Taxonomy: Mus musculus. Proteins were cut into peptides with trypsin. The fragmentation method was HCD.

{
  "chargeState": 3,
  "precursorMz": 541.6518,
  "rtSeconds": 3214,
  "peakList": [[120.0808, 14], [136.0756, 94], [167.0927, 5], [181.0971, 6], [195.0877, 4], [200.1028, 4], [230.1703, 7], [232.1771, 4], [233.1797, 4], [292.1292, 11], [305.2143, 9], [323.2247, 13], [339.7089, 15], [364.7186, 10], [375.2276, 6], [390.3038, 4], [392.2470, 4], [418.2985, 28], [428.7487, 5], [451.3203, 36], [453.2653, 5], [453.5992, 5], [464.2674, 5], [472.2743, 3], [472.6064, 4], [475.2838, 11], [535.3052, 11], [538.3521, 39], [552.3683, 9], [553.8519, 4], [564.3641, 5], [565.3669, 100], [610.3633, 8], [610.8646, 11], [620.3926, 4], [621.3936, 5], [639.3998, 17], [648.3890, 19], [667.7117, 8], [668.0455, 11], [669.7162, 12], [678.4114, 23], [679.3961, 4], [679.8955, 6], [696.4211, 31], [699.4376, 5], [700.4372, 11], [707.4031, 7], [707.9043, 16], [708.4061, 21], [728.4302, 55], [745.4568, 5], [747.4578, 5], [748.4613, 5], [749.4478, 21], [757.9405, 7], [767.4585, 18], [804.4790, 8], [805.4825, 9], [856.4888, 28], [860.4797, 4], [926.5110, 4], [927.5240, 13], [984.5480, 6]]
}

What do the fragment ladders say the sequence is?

Neutral precursor mass: 1621.934 Da, from m/z 541.6518 at charge 3+.

Take water plus a proton (19.018) as the start and read the y series from the C-terminus:
y1 451.3203: +432.3025 = K(+304.21)
y2 538.3521: +87.0318 = S
y3 639.3998: +101.0477 = T
y4 696.4211: +57.0213 = G
y5 767.4585: +71.0374 = A
Gap between the last y ion and the whole peptide (MH+): 855.48 = an unread stretch

b ladder (N-terminus first), start = proton (1.007):
b1 418.2985: +417.2912 = L/I with the terminal +304.21
b2 565.3669: +147.0684 = F
b3 728.4302: +163.0633 = Y
b4 856.4888: +128.0586 = Q
b5 927.5240: +71.0352 = A
b6 984.5480: +57.0240 = G
Going from the last b ion to the whole peptide (MH+ minus water): 620.38 = an unread stretch

Peptide match (+304.21)-IFYQAGTSK(+304.21); calc. mass 1621.932 Da. Caveat: nothing in these steps tells L from I.

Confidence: 0.99
Peak labels: 120.08 -> immonium F | 136.08 -> immonium Y | 200.10 -> internal QA | 292.13 -> internal YQ | 305.21 -> cleaved tag | 339.71 -> y(4)-H2O²⁺ | 375.23 -> y(5)-H2O²⁺ | 390.30 -> a(1) | 418.30 -> b(1) | 451.32 -> y(1) | 538.35 -> y(2) | 565.37 -> b(2) | 621.39 -> y(3)-H2O | 639.40 -> y(3) | 678.41 -> y(4)-H2O | 679.40 -> y(4)-NH3 | 696.42 -> y(4) | 700.44 -> a(3) | 728.43 -> b(3) | 749.45 -> y(5)-H2O | 767.46 -> y(5) | 856.49 -> b(4) | 927.52 -> b(5) | 984.55 -> b(6)